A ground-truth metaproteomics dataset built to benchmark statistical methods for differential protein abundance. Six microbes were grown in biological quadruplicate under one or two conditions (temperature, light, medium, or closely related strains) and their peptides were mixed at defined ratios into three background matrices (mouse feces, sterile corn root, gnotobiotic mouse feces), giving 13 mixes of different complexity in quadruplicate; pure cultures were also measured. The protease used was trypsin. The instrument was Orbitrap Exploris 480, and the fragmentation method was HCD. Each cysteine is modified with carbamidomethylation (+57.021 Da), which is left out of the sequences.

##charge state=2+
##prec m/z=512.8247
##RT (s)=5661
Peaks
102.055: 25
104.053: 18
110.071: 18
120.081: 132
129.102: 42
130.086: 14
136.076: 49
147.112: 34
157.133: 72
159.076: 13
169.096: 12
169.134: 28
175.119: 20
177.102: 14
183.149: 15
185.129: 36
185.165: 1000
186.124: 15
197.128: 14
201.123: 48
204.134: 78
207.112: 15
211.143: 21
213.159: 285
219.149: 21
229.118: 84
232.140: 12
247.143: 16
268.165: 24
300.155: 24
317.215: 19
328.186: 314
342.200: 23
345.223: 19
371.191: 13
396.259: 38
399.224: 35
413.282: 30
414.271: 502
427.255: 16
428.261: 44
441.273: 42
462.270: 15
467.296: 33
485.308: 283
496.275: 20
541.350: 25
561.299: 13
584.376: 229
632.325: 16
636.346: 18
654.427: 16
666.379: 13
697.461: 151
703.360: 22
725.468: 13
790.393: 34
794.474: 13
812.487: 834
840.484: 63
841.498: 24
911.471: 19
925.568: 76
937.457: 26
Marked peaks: 147.112 y1 | 204.134 y2 | 317.215 y3 | 414.271 y4 | 485.308 y5 | 584.376 y6 | 697.461 y7 | 812.487 y8 | 925.568 y9 | 213.159 b2 | 328.186 b3 | 441.273 b4 | 129.102 y1-H2O | 130.086 y1-NH3 | 186.124 y2-H2O | 396.259 y4-H2O | 794.474 y8-H2O | 185.165 a2 | 169.096 int. AP | 183.149 int. PL-CO | 201.123 int. ID-CO | 211.143 int. PL | 229.118 int. ID | 268.165 int. VAP | 342.200 int. IDL | 399.224 int. DLVA
Call: VIDLVAPLGK
Reliability: near certain
Error: +2.0 ppm
Explained intensity: 81%
Bond coverage: 9 of 9
Stretches of unproven order: none
Probable co-eluting peptide: FVASPVFSAEDQLK (3+), giving 247.143 b2 | 632.325 y5 | 703.360 y6 | 790.393 y7 | 937.457 y8